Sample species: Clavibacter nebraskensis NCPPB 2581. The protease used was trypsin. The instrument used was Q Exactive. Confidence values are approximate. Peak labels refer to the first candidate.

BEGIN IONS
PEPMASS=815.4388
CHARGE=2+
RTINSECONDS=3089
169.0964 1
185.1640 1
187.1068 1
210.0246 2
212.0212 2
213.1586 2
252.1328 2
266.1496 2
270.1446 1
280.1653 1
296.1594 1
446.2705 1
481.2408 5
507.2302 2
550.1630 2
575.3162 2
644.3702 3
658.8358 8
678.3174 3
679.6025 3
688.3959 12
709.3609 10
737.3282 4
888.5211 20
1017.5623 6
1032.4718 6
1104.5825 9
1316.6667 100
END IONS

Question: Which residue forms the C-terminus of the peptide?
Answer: R (arginine).

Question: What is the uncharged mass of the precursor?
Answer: 1628.863 Da, calculated as (m/z − 1.00728) × 2.

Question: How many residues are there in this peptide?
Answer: Peptide length = 15 residues.

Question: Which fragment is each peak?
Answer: y4 446.2705; y5 +E 575.3162; y6 +L 688.3959; y8 +SI 888.5211; y9 +E 1017.5623; y10 +S 1104.5825; y12 +PD 1316.6667; y12^2 658.8358; y13^2 +T 709.3609; b2 +LV 213.1586; a2 185.1640

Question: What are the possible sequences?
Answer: LVTPDSESILEGITR (prob. 0.99)

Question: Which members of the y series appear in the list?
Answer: y4, y5, y6, y8, y9, y10, y12 and y13.

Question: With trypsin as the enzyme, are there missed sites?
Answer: Count: 0.

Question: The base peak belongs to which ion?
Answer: The peak at m/z 1316.6667 belongs to y12, i.e. the last 12 residues (PDSESILEGITR), charge 1+.